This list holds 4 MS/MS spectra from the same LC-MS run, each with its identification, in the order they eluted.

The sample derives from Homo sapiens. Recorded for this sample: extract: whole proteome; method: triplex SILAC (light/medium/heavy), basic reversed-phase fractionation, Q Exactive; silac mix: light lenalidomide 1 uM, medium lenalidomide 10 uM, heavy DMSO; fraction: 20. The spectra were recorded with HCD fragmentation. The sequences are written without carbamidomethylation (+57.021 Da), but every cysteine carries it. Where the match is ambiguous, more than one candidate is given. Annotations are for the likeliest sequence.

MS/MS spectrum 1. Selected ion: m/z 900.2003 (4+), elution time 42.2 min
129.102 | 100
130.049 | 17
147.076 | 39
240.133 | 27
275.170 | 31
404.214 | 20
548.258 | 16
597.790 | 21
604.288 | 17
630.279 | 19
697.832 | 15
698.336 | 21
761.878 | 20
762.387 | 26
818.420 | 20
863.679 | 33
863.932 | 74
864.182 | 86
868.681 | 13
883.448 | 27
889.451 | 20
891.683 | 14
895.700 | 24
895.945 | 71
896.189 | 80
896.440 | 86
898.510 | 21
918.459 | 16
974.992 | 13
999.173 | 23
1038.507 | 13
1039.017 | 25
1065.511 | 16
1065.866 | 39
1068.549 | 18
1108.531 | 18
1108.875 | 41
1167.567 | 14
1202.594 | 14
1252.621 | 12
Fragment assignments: 130.049 y1-NH3, 147.076 y1, 275.170 y2, 404.214 y3, 548.258 b11^2+, 597.790 b12^2+, 604.288 y5, 630.279 b7, 697.832 b14^2+, 698.336 b14^2+ iso1, 761.878 b15^2+, 762.387 b15^2+ iso1, 818.420 b16^2+, 895.700 prec-H2O^4+, 895.945 prec-NH3^4+, 896.189 prec-NH3^4+ iso1, 896.440 prec-NH3^4+ iso2, 918.459 b18^2+, 974.992 b19^2+, 1038.507 y18^2+, 1039.017 y18^2+ iso1, 1065.511 b30^3+, 1108.531 b31^3+, 1108.875 b31^3+ iso1, 1202.594 y21^2+, 1252.621 b24-NH3^2+
Peptide: AGSGKNDHAEKVAEKLEALSVKEETKEDAEEKQ (prob. 0.90)
Precursor mass error: -2.4 ppm | Precursor neutral mass: 3596.772 Da | Order not fixed by the main ion series: A1-D7, H8-K11, A13-E14, E17-A18, S20-D28, A29-E30

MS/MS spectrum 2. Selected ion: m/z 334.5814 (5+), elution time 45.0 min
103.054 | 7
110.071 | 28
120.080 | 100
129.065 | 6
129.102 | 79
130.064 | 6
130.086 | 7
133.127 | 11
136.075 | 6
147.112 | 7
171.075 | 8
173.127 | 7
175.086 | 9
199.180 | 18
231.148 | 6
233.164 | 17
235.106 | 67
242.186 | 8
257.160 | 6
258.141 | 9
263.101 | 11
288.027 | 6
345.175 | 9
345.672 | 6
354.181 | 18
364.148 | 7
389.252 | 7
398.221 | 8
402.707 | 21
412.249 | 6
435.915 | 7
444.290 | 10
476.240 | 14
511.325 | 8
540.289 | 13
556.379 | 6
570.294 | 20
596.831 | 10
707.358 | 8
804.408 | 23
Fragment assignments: 110.071 H immonium, 120.080 F immonium, 129.102 y1-H2O, 130.086 y1-NH3, 147.112 y1, 235.106 int DF-CO, 242.186 int LK, 257.160 y2-H2O, 258.141 y2-NH3, 263.101 int DF, 345.175 y6-H2O^2+, 345.672 y6-NH3^2+, 354.181 y6^2+, 364.148 b3, 389.252 int LKF, 398.221 y10^3+, 402.707 y7^2+, 435.915 y11^3+, 476.240 y8^2+, 540.289 y9^2+, 570.294 y5, 596.831 y10^2+, 707.358 y6, 804.408 y7
Peptide: TDFILKFPHSAHQK (prob. 0.99)
Precursor mass error: -4.6 ppm | Precursor neutral mass: 1667.871 Da | Order not fixed by the main ion series: T1-F3, S10-Q13

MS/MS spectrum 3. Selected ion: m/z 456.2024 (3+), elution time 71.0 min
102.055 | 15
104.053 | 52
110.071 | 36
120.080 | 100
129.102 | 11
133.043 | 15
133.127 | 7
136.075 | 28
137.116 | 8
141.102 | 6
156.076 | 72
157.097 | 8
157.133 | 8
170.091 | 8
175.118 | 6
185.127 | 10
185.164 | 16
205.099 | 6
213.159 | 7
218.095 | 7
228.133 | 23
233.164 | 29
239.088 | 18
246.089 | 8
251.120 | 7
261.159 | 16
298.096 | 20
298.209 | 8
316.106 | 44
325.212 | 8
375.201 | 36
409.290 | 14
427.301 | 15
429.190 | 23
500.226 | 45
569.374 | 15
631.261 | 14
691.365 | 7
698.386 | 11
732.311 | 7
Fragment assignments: 102.055 E immonium, 104.053 M immonium, 110.071 H immonium, 120.080 F immonium, 133.043 C(cam) immonium, 156.076 y1, 157.133 int AL-CO, 185.127 int AL, 218.095 int NM-CO, 228.133 int LN, 233.164 a2, 246.089 int NM, 261.159 b2, 298.096 y2-H2O, 316.106 y2, 375.201 b3, 429.190 y3, 500.226 y4, 631.261 y5, 732.311 y6
Peptide: FLNMETMALCH (prob. 0.99)
Precursor mass error: -1.9 ppm | Precursor neutral mass: 1365.585 Da | Order not fixed by the main ion series: F1-L2, M4-E5

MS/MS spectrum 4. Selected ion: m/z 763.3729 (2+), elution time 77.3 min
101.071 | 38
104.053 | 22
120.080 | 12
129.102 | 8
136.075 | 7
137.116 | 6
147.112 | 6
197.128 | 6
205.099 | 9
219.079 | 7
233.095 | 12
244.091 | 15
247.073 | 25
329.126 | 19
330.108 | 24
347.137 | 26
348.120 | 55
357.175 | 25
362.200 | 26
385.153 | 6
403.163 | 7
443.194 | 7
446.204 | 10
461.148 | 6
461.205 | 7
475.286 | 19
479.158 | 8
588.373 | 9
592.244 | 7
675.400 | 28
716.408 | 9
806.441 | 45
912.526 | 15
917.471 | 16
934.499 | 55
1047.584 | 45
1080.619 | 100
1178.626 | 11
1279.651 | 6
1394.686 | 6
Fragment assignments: 101.071 Q immonium, 104.053 M immonium, 129.102 y1-H2O, 147.112 y1, 205.099 int TM-CO, 219.079 a2, 233.095 int TM, 247.073 b2, 329.126 int QMS-H2O, 330.108 b3-H2O, 347.137 int QMS, 348.120 b3, 362.200 y4, 461.148 b4-H2O, 461.205 int DTML, 475.286 y5, 479.158 b4, 588.373 y6, 592.244 b5, 675.400 y7, 806.441 y8, 917.471 y9-NH3, 934.499 y9, 1047.584 y10, 1178.626 y11, 1394.686 y13
Peptide: MDTMLQMSILGSAK (prob. 0.99)
Precursor mass error: -2.5 ppm | Precursor neutral mass: 1524.731 Da | Order not fixed by the main ion series: G11-A13